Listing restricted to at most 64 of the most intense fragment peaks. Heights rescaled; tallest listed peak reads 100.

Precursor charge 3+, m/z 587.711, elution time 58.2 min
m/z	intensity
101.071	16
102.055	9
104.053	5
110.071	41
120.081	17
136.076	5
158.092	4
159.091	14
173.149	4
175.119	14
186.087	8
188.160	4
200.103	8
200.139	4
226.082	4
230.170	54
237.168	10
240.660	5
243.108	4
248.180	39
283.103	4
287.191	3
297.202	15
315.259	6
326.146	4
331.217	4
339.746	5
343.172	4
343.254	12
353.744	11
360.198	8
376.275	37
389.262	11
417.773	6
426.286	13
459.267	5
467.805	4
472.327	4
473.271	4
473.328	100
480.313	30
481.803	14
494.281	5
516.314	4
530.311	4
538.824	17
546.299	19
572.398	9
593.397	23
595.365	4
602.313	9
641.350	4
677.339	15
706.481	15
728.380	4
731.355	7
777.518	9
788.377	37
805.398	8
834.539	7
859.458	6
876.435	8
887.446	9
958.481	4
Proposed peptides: {"[TMT6plex]-IHLLAGQNLVPK[TMT6plex]": "very strong, 99%"}
Chemical formula: C76[13C]8H143N19[15N]2O19
Backbone bonds with an ion: 11 of 11
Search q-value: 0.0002
Protein's organism: Oreochromis niloticus
Measured neutral mass: 1760.111 Da
Residues whose order the peaks leave open: none
Peak annotations:
473.328  y(2)
230.170  intact tag
110.071  imm H
376.275  y(1)
480.313  b(2)
593.397  b(3)
538.824  b(8)++
101.071  imm Q
297.202  b(3)++
706.481  b(4)
481.803  b(7)++
343.254  b(1)
353.744  b(4)++
389.262  b(5)++
237.168  y(2)++
572.398  y(3)
777.518  b(5)
186.087  int GQ
834.539  b(6)
315.259  a(1)
417.773  b(6)++
240.660  b(2)++
595.365  b(9)++
158.092  int GQ-CO
243.108  int QN
530.311  b(8)-NH3++

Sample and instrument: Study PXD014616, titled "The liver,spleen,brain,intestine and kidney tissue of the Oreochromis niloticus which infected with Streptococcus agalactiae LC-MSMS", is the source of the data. This one is from Oreochromis niloticus niloticus. Sample details: fraction: 10. The protein sample was treated with trypsin for digestion. The mass spectrometer used was Q Exactive, with HCD as the fragmentation method.